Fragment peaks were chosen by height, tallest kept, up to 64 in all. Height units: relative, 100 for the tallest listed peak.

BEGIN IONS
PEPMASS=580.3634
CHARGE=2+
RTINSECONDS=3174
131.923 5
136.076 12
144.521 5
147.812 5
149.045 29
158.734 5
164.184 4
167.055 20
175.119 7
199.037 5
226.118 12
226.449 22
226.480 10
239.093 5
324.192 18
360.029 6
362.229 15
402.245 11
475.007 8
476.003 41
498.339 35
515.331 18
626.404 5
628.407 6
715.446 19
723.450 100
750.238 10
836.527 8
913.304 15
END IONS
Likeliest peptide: (pyro)-QIVLPQPILR
Posterior probability: 99%
Other contenders: nothing close
Mass error: -0.2 ppm | Share of listed intensity explained: 44% | Bonds covered: 5 of 9 | Neutral mass: 1158.712 Da
Assignments: {"175.119": "y1", "226.118": "int(PQ)", "324.192": "b3", "362.229": "y6++", "498.339": "y4", "626.404": "y5", "723.450": "y6", "836.527": "y7"}
Another precursor seems to contribute: M(ox)PC(cam)TEDYLSLILNR, charge 3, m/z 580.95; its peaks: y3 402.245, y4 515.331, y6 715.446, b6 750.238, b7 913.304

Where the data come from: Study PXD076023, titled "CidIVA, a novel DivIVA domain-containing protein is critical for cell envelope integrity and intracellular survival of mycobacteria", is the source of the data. FLAG immunoprecipitation from cell lysates; reduction with TCEP, alkylation with iodoacetamide, trypsin digestion 16 h at 37 °C, C18 cleanup; LC-MS/MS on Orbitrap, Proteome Discoverer results. Sample conditions: organism: Mycobacterium smegmatis; material: cell lysate immunoprecipitate; treatment: anti-FLAG pull-down; time: 12 h growth. The digesting enzyme was trypsin. Data were collected with HCD fragmentation on orbitrap.